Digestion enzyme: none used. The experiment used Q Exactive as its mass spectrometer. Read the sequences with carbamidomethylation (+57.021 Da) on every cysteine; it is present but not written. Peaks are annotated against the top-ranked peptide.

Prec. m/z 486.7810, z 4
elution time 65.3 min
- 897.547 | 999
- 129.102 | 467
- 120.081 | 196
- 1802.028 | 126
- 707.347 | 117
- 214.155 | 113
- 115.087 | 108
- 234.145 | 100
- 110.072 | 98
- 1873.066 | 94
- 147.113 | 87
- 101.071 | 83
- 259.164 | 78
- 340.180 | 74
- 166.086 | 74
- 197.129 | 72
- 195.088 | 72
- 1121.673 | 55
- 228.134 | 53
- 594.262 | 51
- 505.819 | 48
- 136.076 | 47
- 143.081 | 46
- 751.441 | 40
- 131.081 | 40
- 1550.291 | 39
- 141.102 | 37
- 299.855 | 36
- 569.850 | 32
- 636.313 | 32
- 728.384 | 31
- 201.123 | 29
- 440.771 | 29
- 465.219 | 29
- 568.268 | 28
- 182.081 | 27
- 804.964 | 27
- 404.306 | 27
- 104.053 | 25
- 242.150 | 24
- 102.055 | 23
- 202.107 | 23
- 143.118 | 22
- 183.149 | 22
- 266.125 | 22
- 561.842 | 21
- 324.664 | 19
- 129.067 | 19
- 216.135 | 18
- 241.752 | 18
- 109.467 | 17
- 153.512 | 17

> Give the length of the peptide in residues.
It has 18 residues.

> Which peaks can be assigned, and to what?
147.113 = y1 | 234.145 = y2 | 897.547 = y8 | 299.855 = y8+++ | 505.819 = y9++ | 569.850 = y10++ | 1802.028 = y16 | 1873.066 = y17 | 143.081 = b2 | 465.219 = b5 | 594.262 = b6 | 707.347 = b7 | 129.102 = y1-H2O | 216.135 = y2-H2O | 1121.673 = y10-NH3 | 115.087 = a2 | 129.067 = AG internal | 195.088 = GH internal | 201.123 = LS internal | 214.155 = QI-CO internal | 228.134 = VQ internal | 242.150 = QI internal | 266.125 = HQ internal | 101.071 = immonium Q | 102.055 = immonium E | 110.072 = immonium H

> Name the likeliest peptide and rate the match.
AAGHQELVQIPSRPLLSK
Certainty: almost certain
Competing matches: none close

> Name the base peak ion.
m/z 897.547 is y8: the last 8 residues (PSRPLLSK), charge 1+.

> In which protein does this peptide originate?
Mitotic interactor and substrate of PLK1 (Misp, Q9D279), residues 285 to 302.

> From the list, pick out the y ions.
y1, y2, y8, y9, y10, y16 and y17.